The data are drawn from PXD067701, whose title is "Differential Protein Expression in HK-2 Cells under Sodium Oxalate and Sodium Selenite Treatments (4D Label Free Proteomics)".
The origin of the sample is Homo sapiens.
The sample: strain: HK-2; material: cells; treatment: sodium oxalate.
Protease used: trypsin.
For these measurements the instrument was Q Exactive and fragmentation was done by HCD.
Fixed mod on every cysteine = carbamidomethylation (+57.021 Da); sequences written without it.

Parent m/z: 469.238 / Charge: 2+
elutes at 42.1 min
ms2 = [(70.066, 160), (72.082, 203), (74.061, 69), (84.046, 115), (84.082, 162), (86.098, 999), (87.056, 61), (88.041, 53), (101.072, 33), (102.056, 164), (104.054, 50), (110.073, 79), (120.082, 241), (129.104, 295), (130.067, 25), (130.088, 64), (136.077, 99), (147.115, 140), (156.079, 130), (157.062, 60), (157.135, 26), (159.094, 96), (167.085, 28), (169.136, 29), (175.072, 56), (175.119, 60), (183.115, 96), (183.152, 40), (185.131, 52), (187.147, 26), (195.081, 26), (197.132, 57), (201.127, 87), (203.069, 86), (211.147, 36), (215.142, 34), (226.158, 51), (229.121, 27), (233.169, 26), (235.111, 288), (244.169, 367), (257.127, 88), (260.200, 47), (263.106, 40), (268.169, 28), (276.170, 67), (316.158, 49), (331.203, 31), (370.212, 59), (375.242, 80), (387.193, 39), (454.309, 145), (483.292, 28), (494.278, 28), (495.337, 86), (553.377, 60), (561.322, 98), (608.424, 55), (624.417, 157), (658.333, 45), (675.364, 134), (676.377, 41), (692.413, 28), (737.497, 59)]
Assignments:
235.111 → a2
120.082 → imm(F)
72.082 → imm(V)
675.364 → y5
561.322 → y4
159.094 → imm(W)
375.242 → y3
74.061 → imm(T)
276.170 → y2
87.056 → imm(N)
175.119 → y1
88.041 → a1
658.333 → y5-NH3
263.106 → b2
Likeliest peptide: DFNWVTR, more likely than not, 80%